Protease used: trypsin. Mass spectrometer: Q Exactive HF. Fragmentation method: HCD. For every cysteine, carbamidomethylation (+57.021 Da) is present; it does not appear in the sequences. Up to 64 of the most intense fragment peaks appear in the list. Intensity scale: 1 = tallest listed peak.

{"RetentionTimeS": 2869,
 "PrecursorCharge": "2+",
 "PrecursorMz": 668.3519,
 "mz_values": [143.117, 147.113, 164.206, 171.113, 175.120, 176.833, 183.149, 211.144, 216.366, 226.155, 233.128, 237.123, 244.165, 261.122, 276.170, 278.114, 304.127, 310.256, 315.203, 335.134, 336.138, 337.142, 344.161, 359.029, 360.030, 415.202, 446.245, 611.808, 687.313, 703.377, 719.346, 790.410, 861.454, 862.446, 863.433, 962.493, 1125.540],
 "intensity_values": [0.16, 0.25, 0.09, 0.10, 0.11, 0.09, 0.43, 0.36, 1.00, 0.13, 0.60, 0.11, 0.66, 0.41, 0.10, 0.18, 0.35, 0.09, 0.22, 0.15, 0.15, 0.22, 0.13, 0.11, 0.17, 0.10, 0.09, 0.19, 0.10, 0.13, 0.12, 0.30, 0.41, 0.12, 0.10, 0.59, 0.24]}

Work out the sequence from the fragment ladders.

Taking the precursor at m/z 668.3519 with its charge of 2+, we get a neutral mass of 1334.689 Da.

The y ions, taken from the C-terminus, build up from water plus a proton (19.018):
y1 147.113: +128.095 = K
y2 244.165: +97.052 = P
y3 315.203: +71.038 = A
y4 446.245: +131.042 = M
y ion 703.377: +257.132 = a gap that fits A + W, or E + K, or R + T (order open)
y ion 790.410: +87.033 = S
y ion 861.454: +71.044 = A
y ion 962.493: +101.039 = T
y ion 1125.540: +163.047 = Y
The whole peptide (MH+) lies 210.16 above the last y ion, matching a gap that fits L/I + P (order open)

These steps get as far as <210.16>YTAS<257.132>MAPK, leaving the gaps open.

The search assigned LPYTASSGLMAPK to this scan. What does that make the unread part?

210.16 Da is LP, whose residues add up to 210.137.
257.132 Da is SGL, whose residues add up to 257.138.
Peptide mass: 1334.690 Da (calculated).

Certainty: 99%
Ion assignments: y2 (244.165), internal PY-CO (233.128), y10 (962.493), a2 (183.149), y9 (861.454), internal PY (261.122), b2 (211.144), y8 (790.410), y1 (147.113), y11 (1125.540), y3 (315.203), y12++ (611.808), internal GL-CO (143.117), y7 (703.377), y2-H2O (226.155), internal GL (171.113), y4 (446.245)